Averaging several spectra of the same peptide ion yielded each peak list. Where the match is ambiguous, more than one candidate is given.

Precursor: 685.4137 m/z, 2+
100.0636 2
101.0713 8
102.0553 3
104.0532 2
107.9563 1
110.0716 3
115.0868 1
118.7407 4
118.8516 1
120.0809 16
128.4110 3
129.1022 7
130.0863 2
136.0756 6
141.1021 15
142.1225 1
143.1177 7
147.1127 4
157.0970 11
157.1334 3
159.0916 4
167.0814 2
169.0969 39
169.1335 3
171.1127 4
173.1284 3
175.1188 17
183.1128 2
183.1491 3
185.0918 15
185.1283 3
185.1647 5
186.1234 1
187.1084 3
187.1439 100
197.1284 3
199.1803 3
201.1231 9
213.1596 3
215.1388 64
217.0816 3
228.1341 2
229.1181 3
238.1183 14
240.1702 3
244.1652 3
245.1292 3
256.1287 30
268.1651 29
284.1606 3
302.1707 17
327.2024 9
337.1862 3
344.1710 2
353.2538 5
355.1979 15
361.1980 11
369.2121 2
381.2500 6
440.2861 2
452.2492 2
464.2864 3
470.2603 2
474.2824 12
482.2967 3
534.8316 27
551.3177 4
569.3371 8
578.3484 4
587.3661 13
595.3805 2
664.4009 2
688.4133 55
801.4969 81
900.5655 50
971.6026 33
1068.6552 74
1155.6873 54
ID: TLSPAVITLLWR, probability 0.99
Modified residues: none
Elemental formula: C65H108N16O16
Calculated mass: 1368.8129 Da
Explained intensity: 87%
Source protein: Aminodeoxychorismate synthase component 1 (pabB, P05041)
Residues: 3-14
Annotation: 141.1021 (internal-PA-CO); 143.1177 (internal-AV-CO); 157.0970 (internal-SP-CO); 159.0916 (immonium W); 167.0814 (internal-SP-H2O); 169.0969 (internal-PA); 171.1127 (internal-AV); 173.1284 (internal-LS-CO); 175.1188 (y1); 183.1128 (internal-LS-H2O); 185.0918 (internal-SP); 185.1647 (internal-VI-CO); 187.1439 (a2); 197.1284 (b2-H2O); 201.1231 (internal-LS); 213.1596 (internal-VI); 215.1388 (b2); 238.1183 (internal-SPA-H2O); 256.1287 (internal-SPA); 268.1651 (internal-PAV); 284.1606 (b3-H2O); 302.1707 (b3); 344.1710 (y2-NH3); 355.1979 (internal-SPAV); 361.1980 (y2); 369.2121 (internal-LSPA); 381.2500 (internal-PAVI); 452.2492 (b5-H2O); 470.2603 (b5); 474.2824 (y3); 482.2967 (internal-PAVIT); 534.8316 (y9^2); 551.3177 (b6-H2O); 578.3484 (y10^2); 587.3661 (y4); 595.3805 (internal-PAVITL); 664.4009 (b7-H2O); 688.4133 (y5); 801.4969 (y6); 900.5655 (y7); 971.6026 (y8); 1068.6552 (y9); 1155.6873 (y10)

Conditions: The specimen is from Escherichia coli. For these spectra the fragmentation method was HCD.